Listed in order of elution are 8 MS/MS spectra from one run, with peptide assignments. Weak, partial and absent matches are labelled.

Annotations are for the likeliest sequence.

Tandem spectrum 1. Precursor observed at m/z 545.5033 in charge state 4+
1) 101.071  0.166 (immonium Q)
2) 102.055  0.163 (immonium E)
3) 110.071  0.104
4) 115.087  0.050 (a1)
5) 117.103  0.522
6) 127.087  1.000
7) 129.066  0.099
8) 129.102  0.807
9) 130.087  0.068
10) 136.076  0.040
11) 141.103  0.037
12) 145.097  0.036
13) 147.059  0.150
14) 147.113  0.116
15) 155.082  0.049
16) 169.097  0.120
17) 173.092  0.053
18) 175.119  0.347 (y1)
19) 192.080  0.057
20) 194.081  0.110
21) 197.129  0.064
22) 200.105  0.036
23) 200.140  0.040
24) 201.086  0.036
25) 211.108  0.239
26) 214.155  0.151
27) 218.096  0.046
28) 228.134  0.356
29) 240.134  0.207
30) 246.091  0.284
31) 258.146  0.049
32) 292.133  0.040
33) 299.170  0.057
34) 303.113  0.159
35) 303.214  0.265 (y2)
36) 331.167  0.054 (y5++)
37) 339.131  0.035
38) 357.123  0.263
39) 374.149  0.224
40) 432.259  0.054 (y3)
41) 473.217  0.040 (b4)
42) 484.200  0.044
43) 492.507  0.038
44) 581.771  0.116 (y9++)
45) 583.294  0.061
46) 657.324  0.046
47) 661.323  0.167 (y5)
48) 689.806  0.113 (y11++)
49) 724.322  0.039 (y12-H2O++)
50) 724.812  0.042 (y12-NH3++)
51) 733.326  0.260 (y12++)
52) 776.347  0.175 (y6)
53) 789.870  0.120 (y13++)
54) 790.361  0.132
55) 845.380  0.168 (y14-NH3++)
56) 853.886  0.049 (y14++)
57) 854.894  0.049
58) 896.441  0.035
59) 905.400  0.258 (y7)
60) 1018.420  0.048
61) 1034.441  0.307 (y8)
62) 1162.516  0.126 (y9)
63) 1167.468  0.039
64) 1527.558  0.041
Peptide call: [Carbamyl]-VQAMQISSEKEEDDNEKR
Estimated confidence: 0.99

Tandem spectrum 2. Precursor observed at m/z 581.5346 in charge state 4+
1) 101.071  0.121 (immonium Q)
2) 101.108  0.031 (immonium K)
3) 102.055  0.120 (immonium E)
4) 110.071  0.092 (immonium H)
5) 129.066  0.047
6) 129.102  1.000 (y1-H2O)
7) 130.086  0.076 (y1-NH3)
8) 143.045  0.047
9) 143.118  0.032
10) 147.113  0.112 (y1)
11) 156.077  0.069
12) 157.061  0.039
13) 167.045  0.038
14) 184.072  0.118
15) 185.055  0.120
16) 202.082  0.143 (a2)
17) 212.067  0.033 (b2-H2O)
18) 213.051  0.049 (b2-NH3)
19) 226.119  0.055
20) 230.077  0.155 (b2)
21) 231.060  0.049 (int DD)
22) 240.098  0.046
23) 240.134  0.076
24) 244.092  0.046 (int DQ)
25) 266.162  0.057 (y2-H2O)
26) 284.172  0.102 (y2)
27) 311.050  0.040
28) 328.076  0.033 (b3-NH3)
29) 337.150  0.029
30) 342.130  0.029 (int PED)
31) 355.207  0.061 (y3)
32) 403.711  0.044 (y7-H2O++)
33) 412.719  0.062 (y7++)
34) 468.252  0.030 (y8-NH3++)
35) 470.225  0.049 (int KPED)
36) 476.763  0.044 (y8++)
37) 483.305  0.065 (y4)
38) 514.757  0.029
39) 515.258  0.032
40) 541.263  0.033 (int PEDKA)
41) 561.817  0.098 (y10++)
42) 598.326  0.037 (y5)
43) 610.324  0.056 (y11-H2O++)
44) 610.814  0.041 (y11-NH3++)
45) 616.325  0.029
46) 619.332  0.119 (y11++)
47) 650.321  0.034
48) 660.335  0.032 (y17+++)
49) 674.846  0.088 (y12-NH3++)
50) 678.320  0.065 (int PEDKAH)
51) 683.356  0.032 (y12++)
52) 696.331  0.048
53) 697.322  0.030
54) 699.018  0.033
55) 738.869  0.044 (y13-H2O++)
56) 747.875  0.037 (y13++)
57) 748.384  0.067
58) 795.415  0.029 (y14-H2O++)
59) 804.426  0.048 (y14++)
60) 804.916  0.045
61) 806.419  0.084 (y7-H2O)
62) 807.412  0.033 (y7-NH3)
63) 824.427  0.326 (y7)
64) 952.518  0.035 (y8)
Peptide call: NDDDQKIEQDGIKPEDKAHK
Estimated confidence: 0.99

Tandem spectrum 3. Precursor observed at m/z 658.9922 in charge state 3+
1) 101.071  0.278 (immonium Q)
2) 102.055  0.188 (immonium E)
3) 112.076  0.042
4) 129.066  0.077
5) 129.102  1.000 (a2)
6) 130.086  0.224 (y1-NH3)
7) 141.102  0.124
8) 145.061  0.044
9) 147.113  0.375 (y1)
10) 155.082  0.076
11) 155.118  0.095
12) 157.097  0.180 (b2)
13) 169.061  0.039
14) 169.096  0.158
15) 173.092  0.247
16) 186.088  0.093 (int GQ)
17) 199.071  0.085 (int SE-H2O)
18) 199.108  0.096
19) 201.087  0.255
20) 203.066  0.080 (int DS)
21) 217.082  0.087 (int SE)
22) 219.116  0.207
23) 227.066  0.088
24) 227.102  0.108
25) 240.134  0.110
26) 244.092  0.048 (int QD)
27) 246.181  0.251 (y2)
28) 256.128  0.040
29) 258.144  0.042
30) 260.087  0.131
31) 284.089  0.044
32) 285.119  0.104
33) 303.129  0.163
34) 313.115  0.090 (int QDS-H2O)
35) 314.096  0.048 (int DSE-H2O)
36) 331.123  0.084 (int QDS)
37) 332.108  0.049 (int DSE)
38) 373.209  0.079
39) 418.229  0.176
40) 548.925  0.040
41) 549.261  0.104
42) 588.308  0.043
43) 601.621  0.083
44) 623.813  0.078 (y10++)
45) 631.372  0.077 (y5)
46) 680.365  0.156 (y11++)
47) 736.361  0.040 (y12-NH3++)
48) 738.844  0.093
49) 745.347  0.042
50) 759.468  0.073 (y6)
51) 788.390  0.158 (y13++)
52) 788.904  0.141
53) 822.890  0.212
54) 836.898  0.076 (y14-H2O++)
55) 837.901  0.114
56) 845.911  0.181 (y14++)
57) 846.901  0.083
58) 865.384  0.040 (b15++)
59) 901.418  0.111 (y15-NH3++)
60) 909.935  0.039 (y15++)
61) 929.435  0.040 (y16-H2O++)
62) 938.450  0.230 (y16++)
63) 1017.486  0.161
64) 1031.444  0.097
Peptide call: VGQDSELEN[Deamidated]QDKKQEVK
Estimated confidence: 0.60
Other contenders: VGQDSELENQ[Deamidated]DKKQEVK 0.35
The peaks do not settle the modification site.

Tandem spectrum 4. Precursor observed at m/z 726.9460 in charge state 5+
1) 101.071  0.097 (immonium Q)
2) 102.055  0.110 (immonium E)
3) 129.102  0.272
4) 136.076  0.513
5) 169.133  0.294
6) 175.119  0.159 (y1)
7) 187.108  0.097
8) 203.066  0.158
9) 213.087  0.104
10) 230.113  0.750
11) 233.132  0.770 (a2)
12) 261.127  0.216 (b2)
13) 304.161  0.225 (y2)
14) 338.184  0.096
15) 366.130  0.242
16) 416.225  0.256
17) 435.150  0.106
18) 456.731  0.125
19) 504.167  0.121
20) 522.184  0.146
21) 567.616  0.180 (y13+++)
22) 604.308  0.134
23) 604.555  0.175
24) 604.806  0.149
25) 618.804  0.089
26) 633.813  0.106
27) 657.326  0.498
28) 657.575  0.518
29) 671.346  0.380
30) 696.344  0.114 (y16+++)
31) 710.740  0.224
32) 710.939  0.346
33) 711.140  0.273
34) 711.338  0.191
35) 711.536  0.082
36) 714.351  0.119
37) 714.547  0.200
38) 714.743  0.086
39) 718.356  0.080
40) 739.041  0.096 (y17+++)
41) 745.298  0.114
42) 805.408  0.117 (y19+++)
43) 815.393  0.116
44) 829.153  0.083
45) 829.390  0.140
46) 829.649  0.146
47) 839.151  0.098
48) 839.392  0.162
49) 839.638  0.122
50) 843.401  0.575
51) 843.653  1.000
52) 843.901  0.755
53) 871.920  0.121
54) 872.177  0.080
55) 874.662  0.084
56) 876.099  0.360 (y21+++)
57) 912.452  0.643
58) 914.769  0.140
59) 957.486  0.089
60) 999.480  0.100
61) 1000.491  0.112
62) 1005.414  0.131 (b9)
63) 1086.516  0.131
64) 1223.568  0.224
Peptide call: M[Oxidation]LGGEEEKDPDAQKKEEERQEALRQQEEER
Estimated confidence: 0.90

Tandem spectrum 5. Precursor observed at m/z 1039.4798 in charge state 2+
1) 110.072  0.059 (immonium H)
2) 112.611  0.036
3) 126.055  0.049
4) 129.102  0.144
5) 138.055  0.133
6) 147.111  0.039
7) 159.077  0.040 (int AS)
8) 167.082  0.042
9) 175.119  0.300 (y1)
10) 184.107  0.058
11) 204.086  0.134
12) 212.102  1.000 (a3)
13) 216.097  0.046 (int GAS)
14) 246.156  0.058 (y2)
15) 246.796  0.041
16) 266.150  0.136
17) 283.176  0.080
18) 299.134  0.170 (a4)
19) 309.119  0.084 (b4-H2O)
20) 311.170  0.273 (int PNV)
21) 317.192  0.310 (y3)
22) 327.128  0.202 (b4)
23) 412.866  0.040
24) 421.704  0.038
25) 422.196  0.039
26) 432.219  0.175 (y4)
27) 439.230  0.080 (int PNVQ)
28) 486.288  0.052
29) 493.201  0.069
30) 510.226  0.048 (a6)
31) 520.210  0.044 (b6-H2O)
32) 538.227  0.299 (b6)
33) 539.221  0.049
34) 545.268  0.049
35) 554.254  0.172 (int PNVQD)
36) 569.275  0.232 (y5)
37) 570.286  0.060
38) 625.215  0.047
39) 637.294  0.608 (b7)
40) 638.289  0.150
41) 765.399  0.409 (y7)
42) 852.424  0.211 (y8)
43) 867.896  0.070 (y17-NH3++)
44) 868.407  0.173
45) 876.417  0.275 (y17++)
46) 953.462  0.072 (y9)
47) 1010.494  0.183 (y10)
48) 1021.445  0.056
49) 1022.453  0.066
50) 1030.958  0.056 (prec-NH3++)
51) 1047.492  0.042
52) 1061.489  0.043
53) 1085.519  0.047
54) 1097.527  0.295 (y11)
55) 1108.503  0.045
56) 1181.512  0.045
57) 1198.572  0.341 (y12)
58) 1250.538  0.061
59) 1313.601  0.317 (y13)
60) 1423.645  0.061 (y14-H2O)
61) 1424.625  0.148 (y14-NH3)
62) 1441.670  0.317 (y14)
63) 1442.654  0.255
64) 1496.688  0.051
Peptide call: [Gln->pyro-Glu]-QGASPNVQDTSGTSPVHDAAR
Estimated confidence: 0.99

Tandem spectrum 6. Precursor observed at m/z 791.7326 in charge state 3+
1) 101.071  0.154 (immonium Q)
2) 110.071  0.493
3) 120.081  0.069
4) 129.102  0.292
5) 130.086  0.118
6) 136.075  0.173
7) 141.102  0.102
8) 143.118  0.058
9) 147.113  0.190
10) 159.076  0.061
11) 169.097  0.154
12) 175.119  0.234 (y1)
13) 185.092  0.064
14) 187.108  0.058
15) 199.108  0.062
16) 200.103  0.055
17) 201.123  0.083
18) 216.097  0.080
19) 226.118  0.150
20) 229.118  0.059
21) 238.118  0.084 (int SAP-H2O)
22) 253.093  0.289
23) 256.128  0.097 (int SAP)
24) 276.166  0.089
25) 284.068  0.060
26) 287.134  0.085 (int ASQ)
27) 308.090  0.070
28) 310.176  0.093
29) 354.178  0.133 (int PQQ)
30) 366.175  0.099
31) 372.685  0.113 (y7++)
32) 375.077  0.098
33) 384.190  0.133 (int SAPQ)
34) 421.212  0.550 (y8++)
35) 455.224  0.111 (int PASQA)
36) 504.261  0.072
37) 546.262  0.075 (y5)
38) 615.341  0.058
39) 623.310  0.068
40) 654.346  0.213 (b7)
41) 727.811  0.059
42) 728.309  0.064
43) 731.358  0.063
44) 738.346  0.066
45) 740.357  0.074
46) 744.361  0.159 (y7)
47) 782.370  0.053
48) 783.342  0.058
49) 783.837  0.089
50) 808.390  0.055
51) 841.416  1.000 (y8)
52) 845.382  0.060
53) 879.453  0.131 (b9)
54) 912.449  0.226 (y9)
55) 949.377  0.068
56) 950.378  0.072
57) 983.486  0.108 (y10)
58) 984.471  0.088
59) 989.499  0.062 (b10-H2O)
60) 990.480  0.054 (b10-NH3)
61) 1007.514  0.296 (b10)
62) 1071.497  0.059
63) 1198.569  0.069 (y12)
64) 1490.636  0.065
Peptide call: LPSPTSAPQQPASQAAPPTQGQ[Deamidated]GR
Estimated confidence: 0.45
Other contenders: LPSPTSAPQQPASQAAPPTQ[Deamidated]GQGR 0.45
The peaks do not settle the modification site.

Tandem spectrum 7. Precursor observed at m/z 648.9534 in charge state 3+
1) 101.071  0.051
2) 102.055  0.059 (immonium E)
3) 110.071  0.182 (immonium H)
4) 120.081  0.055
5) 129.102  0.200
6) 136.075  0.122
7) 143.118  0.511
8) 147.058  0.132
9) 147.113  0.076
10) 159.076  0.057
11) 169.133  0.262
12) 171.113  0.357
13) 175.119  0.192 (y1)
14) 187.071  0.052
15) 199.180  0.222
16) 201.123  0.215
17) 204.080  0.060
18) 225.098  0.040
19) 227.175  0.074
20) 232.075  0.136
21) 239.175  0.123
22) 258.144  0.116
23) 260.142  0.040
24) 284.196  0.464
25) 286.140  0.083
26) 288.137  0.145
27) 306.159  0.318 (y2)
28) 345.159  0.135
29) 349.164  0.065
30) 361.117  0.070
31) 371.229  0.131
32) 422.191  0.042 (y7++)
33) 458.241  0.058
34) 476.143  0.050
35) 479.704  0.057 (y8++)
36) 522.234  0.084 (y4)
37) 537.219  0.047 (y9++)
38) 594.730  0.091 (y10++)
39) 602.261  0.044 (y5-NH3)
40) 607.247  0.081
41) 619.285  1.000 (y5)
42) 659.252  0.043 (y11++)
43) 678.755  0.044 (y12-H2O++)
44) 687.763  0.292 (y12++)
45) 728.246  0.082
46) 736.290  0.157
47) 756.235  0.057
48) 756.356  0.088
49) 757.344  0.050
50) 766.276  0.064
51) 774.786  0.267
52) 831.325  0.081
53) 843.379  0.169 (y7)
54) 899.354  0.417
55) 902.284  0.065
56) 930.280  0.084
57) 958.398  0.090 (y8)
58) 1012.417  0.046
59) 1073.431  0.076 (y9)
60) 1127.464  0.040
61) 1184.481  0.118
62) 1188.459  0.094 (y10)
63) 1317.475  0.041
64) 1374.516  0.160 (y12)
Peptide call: [Carbamyl]-GIIIMGEDDDSHPSEMR
Estimated confidence: 0.99

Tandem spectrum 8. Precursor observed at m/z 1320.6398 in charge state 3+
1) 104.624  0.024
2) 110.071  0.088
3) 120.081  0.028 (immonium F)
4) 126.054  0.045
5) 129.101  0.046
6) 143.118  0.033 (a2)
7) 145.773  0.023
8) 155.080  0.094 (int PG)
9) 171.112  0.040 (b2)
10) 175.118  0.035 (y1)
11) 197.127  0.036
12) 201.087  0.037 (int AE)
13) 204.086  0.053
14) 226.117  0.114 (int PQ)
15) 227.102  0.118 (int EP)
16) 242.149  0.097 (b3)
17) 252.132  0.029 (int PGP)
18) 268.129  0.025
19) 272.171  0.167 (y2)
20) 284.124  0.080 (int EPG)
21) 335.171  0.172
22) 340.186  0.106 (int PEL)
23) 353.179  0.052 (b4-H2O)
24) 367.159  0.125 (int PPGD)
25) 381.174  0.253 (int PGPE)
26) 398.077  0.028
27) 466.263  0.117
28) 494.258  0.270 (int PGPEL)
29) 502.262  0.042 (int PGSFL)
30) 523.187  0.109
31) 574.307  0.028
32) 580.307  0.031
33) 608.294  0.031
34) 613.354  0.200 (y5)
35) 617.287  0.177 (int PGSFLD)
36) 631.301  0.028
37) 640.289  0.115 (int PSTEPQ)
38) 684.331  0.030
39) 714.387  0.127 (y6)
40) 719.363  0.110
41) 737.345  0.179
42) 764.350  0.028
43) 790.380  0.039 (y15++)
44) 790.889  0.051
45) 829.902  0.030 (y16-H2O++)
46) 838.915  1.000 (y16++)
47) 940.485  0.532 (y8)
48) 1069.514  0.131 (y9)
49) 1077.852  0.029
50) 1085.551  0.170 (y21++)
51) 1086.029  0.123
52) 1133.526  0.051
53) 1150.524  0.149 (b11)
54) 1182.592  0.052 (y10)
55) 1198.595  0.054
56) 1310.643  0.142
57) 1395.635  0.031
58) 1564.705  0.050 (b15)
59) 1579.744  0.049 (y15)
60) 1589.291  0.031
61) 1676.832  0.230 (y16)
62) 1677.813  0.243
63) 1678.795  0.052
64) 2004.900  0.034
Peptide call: GLAEPGSFLDYPSTEPQPGPELPPGDGALEPETPMLPR selected as M+1
Estimated confidence: 0.85
Other contenders: GLAEPGSFLDYPSTEPQ[Deamidated]PGPELPPGDGALEPETPMLPR 0.05
The extra dalton could be deamidation or an isotope peak.

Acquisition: The sample analysed here came from Homo sapiens. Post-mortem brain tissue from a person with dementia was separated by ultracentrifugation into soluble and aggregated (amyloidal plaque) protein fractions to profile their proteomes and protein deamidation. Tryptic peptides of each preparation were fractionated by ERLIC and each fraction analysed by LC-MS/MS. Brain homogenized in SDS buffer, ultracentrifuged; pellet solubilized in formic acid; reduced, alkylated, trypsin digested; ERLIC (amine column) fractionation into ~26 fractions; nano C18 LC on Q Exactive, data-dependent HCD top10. Conditions of this sample: run type: fraction series; material: post-mortem brain tissue; clinical group: dementia; fraction: ERLIC fraction 12. Proteins were subjected to digestion with trypsin. The fragments were produced by HCD.